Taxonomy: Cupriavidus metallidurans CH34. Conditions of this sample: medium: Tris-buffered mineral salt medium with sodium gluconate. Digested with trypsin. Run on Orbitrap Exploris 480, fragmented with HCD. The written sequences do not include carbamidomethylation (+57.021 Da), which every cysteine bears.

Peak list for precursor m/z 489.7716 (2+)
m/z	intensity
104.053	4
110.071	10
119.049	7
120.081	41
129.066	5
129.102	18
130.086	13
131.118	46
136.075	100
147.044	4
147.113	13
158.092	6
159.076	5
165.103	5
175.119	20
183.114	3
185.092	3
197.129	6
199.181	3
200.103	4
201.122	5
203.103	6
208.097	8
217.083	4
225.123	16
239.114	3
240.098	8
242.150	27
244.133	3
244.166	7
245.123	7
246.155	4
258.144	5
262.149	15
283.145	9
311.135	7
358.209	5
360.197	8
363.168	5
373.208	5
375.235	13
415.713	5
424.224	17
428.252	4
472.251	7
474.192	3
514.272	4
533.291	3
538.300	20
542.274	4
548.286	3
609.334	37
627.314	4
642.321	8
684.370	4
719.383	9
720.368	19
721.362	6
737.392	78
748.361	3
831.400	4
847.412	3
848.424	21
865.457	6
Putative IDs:
#1 LQQAYLSR | 0.99
PTMs: none | Elemental formula: C43H71N13O13 | Species: Cupriavidus metallidurans | Measured neutral mass: 977.529 Da
Peaks accounted for:
136.08	imm Y
737.39	y6
609.33	y5
242.15	b2
848.42	y7-NH3
175.12	y1
538.30	y4
720.37	y6-NH3
424.22	b4-NH3
225.12	b2-NH3
262.15	y2
375.24	y3
719.38	y6-H2O
360.20	y6-H2O²⁺
245.12	y2-NH3
865.46	y7
158.09	y1-NH3
363.17	int. QAY
358.21	y3-NH3
201.12	int. LS
200.10	int. QA
183.11	int. LS-H2O